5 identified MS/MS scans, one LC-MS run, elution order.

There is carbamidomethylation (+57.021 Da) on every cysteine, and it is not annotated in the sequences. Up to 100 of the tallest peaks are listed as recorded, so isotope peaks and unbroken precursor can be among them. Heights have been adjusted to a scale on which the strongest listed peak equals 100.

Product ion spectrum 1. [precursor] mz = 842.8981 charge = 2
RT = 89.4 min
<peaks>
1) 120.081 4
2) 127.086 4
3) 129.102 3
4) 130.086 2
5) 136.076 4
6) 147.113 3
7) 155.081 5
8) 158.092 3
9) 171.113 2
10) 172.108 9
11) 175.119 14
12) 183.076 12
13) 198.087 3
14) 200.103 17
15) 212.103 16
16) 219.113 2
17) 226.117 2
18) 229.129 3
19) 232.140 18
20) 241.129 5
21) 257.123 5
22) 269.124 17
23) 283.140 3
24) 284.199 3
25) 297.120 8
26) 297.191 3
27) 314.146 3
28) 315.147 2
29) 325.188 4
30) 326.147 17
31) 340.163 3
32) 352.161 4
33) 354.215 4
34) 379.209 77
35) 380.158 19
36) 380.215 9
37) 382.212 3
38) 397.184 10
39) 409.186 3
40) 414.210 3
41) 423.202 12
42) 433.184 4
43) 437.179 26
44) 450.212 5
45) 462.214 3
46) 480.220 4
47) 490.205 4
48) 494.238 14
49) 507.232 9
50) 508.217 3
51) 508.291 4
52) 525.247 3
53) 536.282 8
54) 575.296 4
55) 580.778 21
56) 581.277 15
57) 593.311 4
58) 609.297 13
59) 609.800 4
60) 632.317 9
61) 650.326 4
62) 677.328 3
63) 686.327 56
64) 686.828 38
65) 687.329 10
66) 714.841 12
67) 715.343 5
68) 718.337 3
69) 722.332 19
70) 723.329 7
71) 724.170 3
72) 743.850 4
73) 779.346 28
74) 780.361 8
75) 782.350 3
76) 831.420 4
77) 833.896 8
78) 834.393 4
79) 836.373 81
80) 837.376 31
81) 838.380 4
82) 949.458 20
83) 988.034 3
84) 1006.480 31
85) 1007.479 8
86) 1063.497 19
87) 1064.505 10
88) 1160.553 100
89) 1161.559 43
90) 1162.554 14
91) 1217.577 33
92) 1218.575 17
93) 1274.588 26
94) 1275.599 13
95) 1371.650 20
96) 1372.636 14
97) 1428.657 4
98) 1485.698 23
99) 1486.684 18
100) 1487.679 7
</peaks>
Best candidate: AQGGPGGPGGLGGPMDFGR, probability 0.99
PTMs: none
Explained intensity: 82%
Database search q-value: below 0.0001
Organism: Glycine max
Precursor neutral mass: 1683.782 Da
Ion assignments: 175.119 [y1]; 232.140 [y2]; 379.209 [y3]; 494.238 [y4]; 722.332 [y6]; 779.346 [y7]; 836.373 [y8]; 949.458 [y9]; 1006.480 [y10]; 1063.497 [y11]; 1160.553 [y12]; 580.778 [y12^2]; 1217.577 [y13]; 609.297 [y13^2]; 1274.588 [y14]; 1371.650 [y15]; 686.327 [y15^2]; 1428.657 [y16]; 714.841 [y16^2]; 1485.698 [y17]; 200.103 [b2]; 257.123 [b3]; 314.146 [b4]; 525.247 [b7]; 158.092 [y1-17]; 677.328 [y15-18^2]; 183.076 [b2-17]; 297.120 [b4-17]; 450.212 [b6-18]; 507.232 [b7-18]; 508.217 [b7-17]; 718.337 [b10-18]; 831.420 [b11-18]; 172.108 [a2]; 229.129 [a3]; 833.896 [precursor-18^2]; 127.086 [internal GP-28]; 155.081 [internal GP]; 171.113 [internal GL]; 212.103 [internal GGP]; 269.124 [internal GGPG]; 325.188 [internal PGGL]; 340.163 [internal QGGP]; 382.212 [internal PGGLG]; 423.202 [internal PGGPGG]; 120.081 [F immonium]; 380.215 [y3 13C]; 581.277 [y12^2 13C]; 609.800 [y13^2 13C]; 686.828 [y15^2 13C]; 687.329 [y15^2 13C2]; 715.343 [y16^2 13C]; 723.329 [y6 13C]; 834.393 [precursor-18^2 13C]; 837.376 [y8 13C]; 838.380 [y8 13C2]; 1007.479 [y10 13C]; 1064.505 [y11 13C]; 1161.559 [y12 13C]; 1162.554 [y12 13C2]; 1218.575 [y13 13C]; 1275.599 [y14 13C]

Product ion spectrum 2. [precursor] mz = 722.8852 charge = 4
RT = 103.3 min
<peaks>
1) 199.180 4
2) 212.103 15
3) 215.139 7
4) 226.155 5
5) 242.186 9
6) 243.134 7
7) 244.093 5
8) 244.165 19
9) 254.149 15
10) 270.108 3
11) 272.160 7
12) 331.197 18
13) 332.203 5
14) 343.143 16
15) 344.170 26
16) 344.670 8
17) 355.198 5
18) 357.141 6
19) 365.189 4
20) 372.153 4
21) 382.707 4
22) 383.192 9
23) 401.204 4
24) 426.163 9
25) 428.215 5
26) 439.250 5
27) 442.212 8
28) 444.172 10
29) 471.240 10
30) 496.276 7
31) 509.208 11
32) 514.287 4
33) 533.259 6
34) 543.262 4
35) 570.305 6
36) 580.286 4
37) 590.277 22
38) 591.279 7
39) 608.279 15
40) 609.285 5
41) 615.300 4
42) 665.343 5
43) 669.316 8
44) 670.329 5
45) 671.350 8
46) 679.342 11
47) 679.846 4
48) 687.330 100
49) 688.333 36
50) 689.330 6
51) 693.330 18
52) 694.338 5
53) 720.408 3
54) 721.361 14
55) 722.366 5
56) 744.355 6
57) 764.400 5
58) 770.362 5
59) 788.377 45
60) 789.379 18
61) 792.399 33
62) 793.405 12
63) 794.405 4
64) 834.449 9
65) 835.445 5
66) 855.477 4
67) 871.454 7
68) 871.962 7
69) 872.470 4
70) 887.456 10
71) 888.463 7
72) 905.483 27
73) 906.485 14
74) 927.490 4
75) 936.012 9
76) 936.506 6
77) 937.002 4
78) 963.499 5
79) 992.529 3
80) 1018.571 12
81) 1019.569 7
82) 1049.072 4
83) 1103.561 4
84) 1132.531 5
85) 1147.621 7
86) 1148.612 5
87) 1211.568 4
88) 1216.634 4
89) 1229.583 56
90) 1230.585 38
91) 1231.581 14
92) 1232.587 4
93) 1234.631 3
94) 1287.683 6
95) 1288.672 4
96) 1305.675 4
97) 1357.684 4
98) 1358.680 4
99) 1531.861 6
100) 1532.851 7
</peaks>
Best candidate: ALNEQHVLLEGTLLKPNMVTPGSDSPK, probability 0.99
PTMs: none
Explained intensity: 83%
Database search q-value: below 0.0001
Precursor neutral mass: 2887.512 Da
Ion assignments: 244.165 [y2]; 331.197 [y3]; 533.259 [y5]; 590.277 [y6]; 687.330 [y7]; 344.170 [y7^2]; 788.377 [y8]; 887.456 [y9]; 1132.531 [y11]; 1229.583 [y12]; 615.300 [y12^2]; 1357.684 [y13]; 679.342 [y13^2]; 871.454 [y17^2]; 992.529 [y19^2]; 1049.072 [y20^2]; 428.215 [b4]; 693.330 [b6]; 792.399 [b7]; 905.483 [b8]; 1018.571 [b9]; 1147.621 [b10]; 1305.675 [b12]; 1531.861 [b14]; 936.012 [b17^2]; 226.155 [y2-18]; 669.316 [y7-18]; 770.362 [y8-18]; 1211.568 [y12-18]; 670.329 [y13-18^2]; 834.449 [y16-17^2]; 1287.683 [b12-18]; 764.400 [a7]; 212.103 [internal PN]; 215.139 [internal TL]; 242.186 [internal LK]; 243.134 [internal LE]; 244.093 [internal NE]; 254.149 [internal GTL-18]; 272.160 [internal GTL]; 343.143 [internal PNM]; 355.198 [internal VTPG]; 357.141 [internal PGSD]; 372.153 [internal NEQ]; 401.204 [internal LEGT]; 442.212 [internal PNMV]; 444.172 [internal PGSDS]; 471.240 [internal KPNM]; 509.208 [internal NEQH]; 543.262 [internal PNMVT]; 332.203 [y3 13C]; 344.670 [y7^2 13C]; 591.279 [y6 13C]; 679.846 [y13^2 13C]; 688.333 [y7 13C]; 694.338 [b6 13C]; 789.379 [y8 13C]; 793.405 [b7 13C]; 794.405 [b7 13C2]; 871.962 [y17^2 13C]; 872.470 [y17^2 13C2]; 888.463 [y9 13C]; 906.485 [b8 13C]; 936.506 [b17^2 13C]; 937.002 [b17^2 13C2]; 1019.569 [b9 13C]; 1230.585 [y12 13C]; 1231.581 [y12 13C2]; 1232.587 [y12 13C3]; 1358.680 [y13 13C]

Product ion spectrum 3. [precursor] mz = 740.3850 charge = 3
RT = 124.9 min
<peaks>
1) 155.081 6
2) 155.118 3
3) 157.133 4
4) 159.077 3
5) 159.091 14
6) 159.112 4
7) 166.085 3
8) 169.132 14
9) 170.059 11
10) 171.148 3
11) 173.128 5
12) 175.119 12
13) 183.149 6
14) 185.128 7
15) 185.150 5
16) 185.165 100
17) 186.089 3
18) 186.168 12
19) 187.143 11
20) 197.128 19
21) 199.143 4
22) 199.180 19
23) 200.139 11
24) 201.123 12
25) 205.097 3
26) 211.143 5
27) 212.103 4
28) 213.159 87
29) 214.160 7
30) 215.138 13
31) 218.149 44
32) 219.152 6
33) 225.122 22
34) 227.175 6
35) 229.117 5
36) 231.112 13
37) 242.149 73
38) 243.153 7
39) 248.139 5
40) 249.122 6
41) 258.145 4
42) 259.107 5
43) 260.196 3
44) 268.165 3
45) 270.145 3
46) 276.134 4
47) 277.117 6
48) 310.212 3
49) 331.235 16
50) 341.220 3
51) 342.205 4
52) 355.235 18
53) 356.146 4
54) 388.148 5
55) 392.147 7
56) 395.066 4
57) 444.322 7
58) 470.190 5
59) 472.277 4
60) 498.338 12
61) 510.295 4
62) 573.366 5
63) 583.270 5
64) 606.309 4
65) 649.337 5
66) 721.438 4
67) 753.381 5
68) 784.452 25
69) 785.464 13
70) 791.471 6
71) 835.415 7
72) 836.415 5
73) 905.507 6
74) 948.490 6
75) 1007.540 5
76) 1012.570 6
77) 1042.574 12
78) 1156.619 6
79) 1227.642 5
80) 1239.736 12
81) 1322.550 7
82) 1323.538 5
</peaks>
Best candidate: VLIQFEDFANHNAFELLAK, probability 0.99
PTMs: none
Explained intensity: 41%
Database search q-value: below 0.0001
Organism: Glycine max
Precursor neutral mass: 2218.133 Da
Ion assignments: 218.149 [y2]; 331.235 [y3]; 444.322 [y4]; 573.366 [y5]; 791.471 [y7]; 905.507 [y8]; 1042.574 [y9]; 1156.619 [y10]; 1227.642 [y11]; 213.159 [b2]; 200.139 [y2-18]; 201.123 [y2-17]; 185.165 [a2]; 355.235 [internal LIQ]; 392.147 [internal FED]; 186.168 [a2 13C]; 219.152 [y2 13C]

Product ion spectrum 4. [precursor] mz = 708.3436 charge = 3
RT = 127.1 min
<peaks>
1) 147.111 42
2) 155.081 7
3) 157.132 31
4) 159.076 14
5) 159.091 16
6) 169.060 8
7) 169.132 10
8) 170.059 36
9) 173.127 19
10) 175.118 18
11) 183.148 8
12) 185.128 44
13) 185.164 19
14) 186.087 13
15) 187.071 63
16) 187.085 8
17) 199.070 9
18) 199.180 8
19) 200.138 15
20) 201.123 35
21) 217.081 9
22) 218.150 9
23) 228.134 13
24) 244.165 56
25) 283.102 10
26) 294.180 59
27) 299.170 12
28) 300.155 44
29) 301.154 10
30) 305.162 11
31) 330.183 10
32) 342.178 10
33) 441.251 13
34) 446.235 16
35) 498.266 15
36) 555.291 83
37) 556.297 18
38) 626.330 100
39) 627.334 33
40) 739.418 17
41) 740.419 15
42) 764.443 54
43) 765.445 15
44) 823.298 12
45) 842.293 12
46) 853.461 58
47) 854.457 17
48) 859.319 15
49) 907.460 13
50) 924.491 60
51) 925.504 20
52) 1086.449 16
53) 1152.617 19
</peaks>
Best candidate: GEESGGGGGGGGLGGLANLAGGFFK, probability 0.99
PTMs: none
Explained intensity: 62%
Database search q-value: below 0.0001
Organism: Glycine max
Precursor neutral mass: 2122.009 Da
Ion assignments: 147.111 [y1]; 294.180 [y2]; 441.251 [y3]; 498.266 [y4]; 555.291 [y5]; 626.330 [y6]; 739.418 [y7]; 853.461 [y8]; 924.491 [y9]; 187.071 [b2]; 859.319 [b12]; 1086.449 [b15]; 907.460 [y9-17]; 169.060 [b2-18]; 159.076 [a2]; 157.132 [internal LA-28]; 185.128 [internal LA]; 186.087 [internal AN]; 199.070 [internal ES-18]; 200.138 [internal NL-28]; 217.081 [internal ES]; 228.134 [internal NL]; 299.170 [internal LAN]; 556.297 [y5 13C]; 627.334 [y6 13C]; 740.419 [y7 13C]; 854.457 [y8 13C]

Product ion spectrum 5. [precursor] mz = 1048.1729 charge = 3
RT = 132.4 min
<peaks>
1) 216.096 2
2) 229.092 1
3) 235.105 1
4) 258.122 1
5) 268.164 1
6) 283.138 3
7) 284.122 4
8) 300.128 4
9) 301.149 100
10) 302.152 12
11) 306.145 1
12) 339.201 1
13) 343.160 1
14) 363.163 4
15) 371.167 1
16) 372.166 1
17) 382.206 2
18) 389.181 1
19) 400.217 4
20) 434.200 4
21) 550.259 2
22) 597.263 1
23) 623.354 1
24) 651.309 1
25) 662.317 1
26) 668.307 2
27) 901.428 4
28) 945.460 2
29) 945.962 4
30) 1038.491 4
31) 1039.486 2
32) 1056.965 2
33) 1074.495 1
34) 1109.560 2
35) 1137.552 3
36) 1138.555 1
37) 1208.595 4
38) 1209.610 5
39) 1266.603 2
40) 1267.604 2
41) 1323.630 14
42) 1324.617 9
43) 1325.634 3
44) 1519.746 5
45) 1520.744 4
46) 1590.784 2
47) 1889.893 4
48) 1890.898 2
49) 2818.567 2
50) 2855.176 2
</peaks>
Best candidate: GPIQNLYDHVADPVANNAWAYATNFVPGQ, probability 0.90
PTMs: none
Explained intensity: 87%
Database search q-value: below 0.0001
Precursor neutral mass: 3141.497 Da
Ion assignments: 301.149 [y3]; 400.217 [y4]; 1324.617 [y12]; 268.164 [b3]; 623.354 [b6]; 901.428 [b8]; 1038.491 [b9]; 1137.552 [b10]; 1208.595 [b11]; 1323.630 [b12]; 662.317 [b12^2]; 1519.746 [b14]; 1590.784 [b15]; 1889.893 [b18]; 945.460 [b18^2]; 283.138 [y3-18]; 284.122 [y3-17]; 382.206 [y4-18]; 216.096 [internal TN]; 229.092 [internal NN]; 235.105 [internal AY]; 258.122 [internal AW]; 300.128 [internal ANN]; 306.145 [internal AYA]; 339.201 [internal PIQ]; 363.163 [internal TNF]; 371.167 [internal ANNA]; 372.166 [internal NAW]; 434.200 [internal ATNF]; 302.152 [y3 13C]; 1039.486 [b9 13C]; 1138.555 [b10 13C]; 1520.744 [b14 13C]; 1890.898 [b18 13C]

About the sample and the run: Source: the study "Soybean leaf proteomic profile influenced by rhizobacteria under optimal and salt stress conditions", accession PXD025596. Origin (species): Glycine max. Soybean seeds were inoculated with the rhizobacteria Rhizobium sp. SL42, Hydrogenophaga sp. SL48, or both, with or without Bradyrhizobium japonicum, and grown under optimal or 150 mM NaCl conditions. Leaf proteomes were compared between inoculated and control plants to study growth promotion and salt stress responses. Leaf protein extracted with a plant total protein kit after methanol/acetone washes, tryptic digestion, shotgun LC-MS/MS on Orbitrap, Mascot search against soybean RefSeq. Conditions of this sample: material: leaf; setting: growth chamber, vermiculite; time: 28 days after planting. Proteolysis was carried out with trypsin. Instrument: Q Exactive HF.